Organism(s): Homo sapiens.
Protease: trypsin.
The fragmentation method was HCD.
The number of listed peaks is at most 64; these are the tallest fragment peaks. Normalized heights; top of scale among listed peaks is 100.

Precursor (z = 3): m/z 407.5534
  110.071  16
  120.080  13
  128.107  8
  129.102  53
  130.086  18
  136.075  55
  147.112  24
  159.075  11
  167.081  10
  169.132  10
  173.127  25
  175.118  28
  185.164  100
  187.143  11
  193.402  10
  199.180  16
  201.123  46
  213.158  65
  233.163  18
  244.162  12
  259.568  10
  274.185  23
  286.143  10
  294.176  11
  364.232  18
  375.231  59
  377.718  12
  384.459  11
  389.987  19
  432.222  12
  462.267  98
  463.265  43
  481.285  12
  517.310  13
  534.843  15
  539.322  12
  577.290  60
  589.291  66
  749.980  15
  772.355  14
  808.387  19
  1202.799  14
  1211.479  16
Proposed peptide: VIVTGSSDSTVR
ID confidence: very strong
Modified residues: none; Monoisotopic mass: 1219.6408 Da; Bond coverage: 6 of 11; Source protein: F-box/WD repeat-containing protein 11 (FBXW11, Q9UKB1); Protein positions: 292-303; Protein's organism: Homo sapiens; Observed mass: 1219.638 Da; Order taken from the database: V1-I2, V3-S7
Ions assigned:
  110.071  16 [?]
  120.080  13 [?]
  128.107  8 [?]
  129.102  53 [?]
  130.086  18 [?]
  136.075  55 [?]
  147.112  24 [?]
  159.075  11 [internal TG]
  167.081  10 [?]
  169.132  10 [?]
  173.127  25 [internal VT-CO]
  175.118  28 [y1]
  185.164  100 [a2]
  187.143  11 [?]
  193.402  10 [?]
  199.180  16 [?]
  201.123  46 [internal VT]
  213.158  65 [b2]
  233.163  18 [?]
  244.162  12 [?]
  259.568  10 [?]
  274.185  23 [y2]
  286.143  10 [?]
  294.176  11 [?]
  364.232  18 [?]
  375.231  59 [y3]
  377.718  12 [?]
  384.459  11 [?]
  389.987  19 [?]
  432.222  12 [?]
  462.267  98 [y4]
  463.265  43 [?]
  481.285  12 [?]
  517.310  13 [?]
  534.843  15 [?]
  539.322  12 [?]
  577.290  60 [y5]
  589.291  66 [?]
  749.980  15 [?]
  772.355  14 [?]
  808.387  19 [?]
  1202.799  14 [?]
  1211.479  16 [?]